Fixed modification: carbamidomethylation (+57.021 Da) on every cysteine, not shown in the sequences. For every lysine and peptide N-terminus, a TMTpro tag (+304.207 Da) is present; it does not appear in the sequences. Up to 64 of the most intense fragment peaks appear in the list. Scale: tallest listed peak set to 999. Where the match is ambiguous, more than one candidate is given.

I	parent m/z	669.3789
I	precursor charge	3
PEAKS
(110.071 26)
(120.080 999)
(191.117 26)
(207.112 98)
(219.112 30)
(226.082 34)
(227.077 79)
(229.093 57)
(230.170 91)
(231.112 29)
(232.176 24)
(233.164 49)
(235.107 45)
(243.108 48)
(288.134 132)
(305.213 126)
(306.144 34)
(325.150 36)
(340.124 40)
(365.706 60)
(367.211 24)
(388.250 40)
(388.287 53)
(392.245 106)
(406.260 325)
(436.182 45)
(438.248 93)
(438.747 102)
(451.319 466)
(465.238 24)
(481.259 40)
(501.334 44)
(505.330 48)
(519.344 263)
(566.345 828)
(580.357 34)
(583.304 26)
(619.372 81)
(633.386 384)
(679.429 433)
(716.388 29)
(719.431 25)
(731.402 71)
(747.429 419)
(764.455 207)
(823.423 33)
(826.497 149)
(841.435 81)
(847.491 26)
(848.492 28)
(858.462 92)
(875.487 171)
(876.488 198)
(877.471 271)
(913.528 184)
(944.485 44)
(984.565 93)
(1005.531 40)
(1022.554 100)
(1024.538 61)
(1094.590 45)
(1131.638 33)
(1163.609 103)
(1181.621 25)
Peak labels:
mz,ion
120.080,immonium F
191.117,internal-FA-CO
207.112,internal-SF-CO
219.112,internal-FA
229.093,internal-NN
235.107,internal-SF
243.108,internal-NQ
288.134,internal-FAS-H2O
305.213,tag ion
306.144,internal-FAS
406.260,b1
451.319,y1
501.334,b2-H2O
519.344,b2
566.345,y2
633.386,b3
679.429,y3
719.431,a4
747.429,b4
826.497,y4
847.491,a5
848.492,a5 M+1
858.462,b5-NH3
875.487,b5
913.528,y5
984.565,y6
1005.531,b6-NH3
1022.554,b6
1131.638,y7
Sequence: TLNNQFASFIDK [0.99]
Mods: only the fixed ones; Calculated monoisotopic mass: 2005.1130 Da; Precursor error: +0.9 ppm; Intensity explained: 71%; Observed mass: 2005.115 Da; Order not fixed by the main ion series: none

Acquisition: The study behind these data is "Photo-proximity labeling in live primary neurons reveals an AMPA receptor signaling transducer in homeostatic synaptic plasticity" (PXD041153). The origin of the sample is Rattus norvegicus. Conditions of this sample: material: primary neurons. Enzyme used for proteolysis: trypsin. Data were collected on Orbitrap Exploris 480. Multiply charged fragments may be listed at their singly charged m/z, since the data were charge-deconvoluted.